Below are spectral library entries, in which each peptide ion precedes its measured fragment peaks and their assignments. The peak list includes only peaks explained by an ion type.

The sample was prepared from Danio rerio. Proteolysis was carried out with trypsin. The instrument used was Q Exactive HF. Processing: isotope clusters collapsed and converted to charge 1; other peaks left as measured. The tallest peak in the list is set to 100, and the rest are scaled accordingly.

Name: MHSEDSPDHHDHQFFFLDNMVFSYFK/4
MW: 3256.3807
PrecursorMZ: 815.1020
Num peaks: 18
269.1071 47 b2
294.1812 22 y2
544.2775 30 y4
567.5529 19 b14+++
600.2103 14 b5
623.3103 14 y10-H2O++
691.3516 100 y5
777.3053 22 b13++
790.4186 99 y6
850.8329 18 b14++
921.4496 43 y7
924.3583 24 b15++
1035.4874 27 y8
1150.5133 74 y9
1168.9673 14 b19++
1245.5887 21 y10-H2O
1263.6282 19 y10
1553.5861 34 b13
Match probability: 99%